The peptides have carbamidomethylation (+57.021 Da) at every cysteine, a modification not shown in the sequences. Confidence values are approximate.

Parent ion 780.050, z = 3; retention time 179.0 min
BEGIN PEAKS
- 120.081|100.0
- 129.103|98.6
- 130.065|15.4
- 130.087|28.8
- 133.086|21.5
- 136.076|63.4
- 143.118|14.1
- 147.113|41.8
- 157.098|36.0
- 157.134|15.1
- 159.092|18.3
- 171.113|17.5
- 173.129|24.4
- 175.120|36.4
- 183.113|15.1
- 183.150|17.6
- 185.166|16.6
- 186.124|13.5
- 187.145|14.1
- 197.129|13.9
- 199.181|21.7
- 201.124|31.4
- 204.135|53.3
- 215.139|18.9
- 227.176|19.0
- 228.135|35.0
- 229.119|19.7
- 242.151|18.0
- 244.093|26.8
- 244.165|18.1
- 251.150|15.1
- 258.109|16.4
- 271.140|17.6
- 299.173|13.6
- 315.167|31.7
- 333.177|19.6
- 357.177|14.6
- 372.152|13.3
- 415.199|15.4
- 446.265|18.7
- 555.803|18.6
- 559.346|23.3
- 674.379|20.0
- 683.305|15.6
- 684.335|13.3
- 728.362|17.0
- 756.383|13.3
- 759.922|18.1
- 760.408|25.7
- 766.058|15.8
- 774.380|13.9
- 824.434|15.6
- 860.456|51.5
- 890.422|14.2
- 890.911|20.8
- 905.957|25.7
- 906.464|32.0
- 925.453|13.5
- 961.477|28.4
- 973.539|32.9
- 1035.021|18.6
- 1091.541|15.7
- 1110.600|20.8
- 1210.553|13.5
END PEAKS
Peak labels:
ion	m/z
y1 +K	147.113
y2 +G	204.135
y3 +E	333.177
y4 +L	446.265
y5 +L	559.346
y6 +D	674.379
y7 +W	860.456
y8 +L	973.539
y9 +H	1110.600
y9^2	555.803
y14^2	824.434
y15^2 +Y	905.957
y18^2 +NEQ	1091.541
b1 +(+43.01)-L	157.098
b2 +N	271.140
b11^2	683.305
b14^2 +LWD	890.422
y1-17	130.087
y2-18	186.124
y3-18	315.167
y16-17^2	961.477
b10-18	1210.553
a1	129.103
precursor-17^3	774.380
int SI-28	173.129
int SI-18	183.113
int LL-28	199.181
int SI	201.124
int LL	227.176
int DL	229.119
int NE	244.093
int IH	251.150
int EQ	258.109
int NEQ	372.152
int LWD	415.199
Imm-Y	136.076
Imm-W	159.092
y15^2 13C	906.464
Peptide: (+43.01)-LNEQYEHASIHLWDLLEGK, firm
Molecular formula: C105H156N28O33; Calculated mass: 2337.1390 Da; Share of listed intensity explained: 64%; Cleavages seen: 13 of 18; From protein: Caprin-1 (CAPRIN1, Q14444); Order not shown by the fragments: E3-Q4, E6-I10

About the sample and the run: Source organism: Homo sapiens. Sample details: run type: fraction series; strain: HEK293; material: cells; dose: 250 µg peptide; fraction: 03. The proteins had been digested by trypsin. Tandem mass spectra were obtained by HCD.